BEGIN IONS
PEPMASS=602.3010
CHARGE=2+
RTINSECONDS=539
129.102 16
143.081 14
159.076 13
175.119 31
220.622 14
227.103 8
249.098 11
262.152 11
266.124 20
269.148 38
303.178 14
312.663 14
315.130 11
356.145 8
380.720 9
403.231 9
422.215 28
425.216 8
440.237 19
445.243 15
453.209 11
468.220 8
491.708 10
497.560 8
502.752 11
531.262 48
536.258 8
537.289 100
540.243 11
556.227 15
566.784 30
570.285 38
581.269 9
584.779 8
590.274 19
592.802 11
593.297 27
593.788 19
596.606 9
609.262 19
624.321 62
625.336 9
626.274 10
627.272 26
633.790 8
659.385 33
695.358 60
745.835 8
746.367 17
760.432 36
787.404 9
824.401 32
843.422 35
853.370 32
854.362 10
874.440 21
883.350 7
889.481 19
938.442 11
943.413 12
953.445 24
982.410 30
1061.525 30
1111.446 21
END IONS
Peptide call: AAGDETGAKVER
P(correct): 0.99
Formula: C48H82N16O20; Intensity explained: 26%; Cleavages seen: 8 of 11
Assignments: 175.119 -> y1, 403.231 -> y3, 659.385 -> y6, 760.432 -> y7, 380.720 -> y7(2+), 889.481 -> y8, 445.243 -> y8(2+), 502.752 -> y9(2+), 1061.525 -> y10, 531.262 -> y10(2+), 566.784 -> y11(2+), 143.081 -> b2, 315.130 -> b4, 593.297 -> precursor-18(2+), 593.788 -> precursor-17(2+)

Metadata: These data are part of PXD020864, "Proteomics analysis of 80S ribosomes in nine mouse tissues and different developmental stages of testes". Species sampled: Mus musculus. The sample: material: brain; time: adult; extract: 80S ribosome (monosome) proteins. Enzyme used for proteolysis: trypsin. MS/MS on Orbitrap Fusion Lumos, fragmentation by HCD.